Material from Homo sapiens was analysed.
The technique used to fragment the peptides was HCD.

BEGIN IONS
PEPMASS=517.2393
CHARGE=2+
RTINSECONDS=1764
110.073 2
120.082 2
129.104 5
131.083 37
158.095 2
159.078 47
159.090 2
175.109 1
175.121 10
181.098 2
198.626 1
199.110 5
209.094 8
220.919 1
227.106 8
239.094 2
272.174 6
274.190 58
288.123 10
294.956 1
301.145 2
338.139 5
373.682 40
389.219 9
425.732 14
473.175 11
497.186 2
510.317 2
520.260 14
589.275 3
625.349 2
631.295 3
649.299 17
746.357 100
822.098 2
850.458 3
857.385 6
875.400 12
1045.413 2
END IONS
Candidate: SAEPEMDVR
Assignment confidence: confident
Molecular formula: C41H68N12O17S; Theoretical neutral mass: 1032.4546 Da; Precursor mass error: +9.1 ppm; Intensity explained: 87%; From protein: Vesicle transport protein USE1 (USE1, Q9NZ43); Location: 130-138; Taxon: Homo sapiens
Fragment annotation: 746.357 y6 | 274.190 y2 | 159.078 b2 | 373.682 y6 2+ | 131.083 a2 | 649.299 y5 | 520.260 y4 | 875.400 y7 | 473.175 int PEMD | 175.121 y1 | 288.123 b3 | 389.219 y3 | 227.106 int EP | 209.094 int EP-H2O | 857.385 y7-H2O | 199.110 int EP-CO | 631.295 y5-H2O | 158.095 y1-NH3